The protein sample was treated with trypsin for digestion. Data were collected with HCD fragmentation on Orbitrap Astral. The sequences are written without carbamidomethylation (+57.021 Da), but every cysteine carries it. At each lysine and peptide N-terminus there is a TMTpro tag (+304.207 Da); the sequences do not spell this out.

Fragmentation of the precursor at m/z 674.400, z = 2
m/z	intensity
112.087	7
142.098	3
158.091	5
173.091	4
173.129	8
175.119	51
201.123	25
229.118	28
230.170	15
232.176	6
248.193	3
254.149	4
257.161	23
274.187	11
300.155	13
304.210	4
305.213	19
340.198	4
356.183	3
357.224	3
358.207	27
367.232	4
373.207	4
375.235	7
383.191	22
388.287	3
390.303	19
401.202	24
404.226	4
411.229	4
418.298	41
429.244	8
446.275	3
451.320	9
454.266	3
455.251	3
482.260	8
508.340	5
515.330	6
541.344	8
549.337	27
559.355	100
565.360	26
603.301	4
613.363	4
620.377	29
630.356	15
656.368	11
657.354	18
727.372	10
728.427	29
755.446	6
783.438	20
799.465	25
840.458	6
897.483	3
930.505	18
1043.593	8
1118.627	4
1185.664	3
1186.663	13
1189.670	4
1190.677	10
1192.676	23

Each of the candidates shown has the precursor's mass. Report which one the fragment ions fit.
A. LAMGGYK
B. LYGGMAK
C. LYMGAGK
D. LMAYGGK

LMAYGGK, choice D. Matched b and y ions stand at 6 for A, 4 for B, 6 for C and 12 for D.

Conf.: 99%
Assignments:
| m/z | ion |
|---|---|
| 418.298 | b1 |
| 728.427 | y4 |
| 620.377 | b3 |
| 549.337 | b2 |
| 565.360 | y3 |
| 799.465 | y5 |
| 783.438 | b4 |
| 305.213 | whole tag |
| 390.303 | a1 |
| 930.505 | y6 |
| 451.320 | y1 |
| 755.446 | a4 |
| 840.458 | b5 |
| 508.340 | y2 |
| 897.483 | b6 |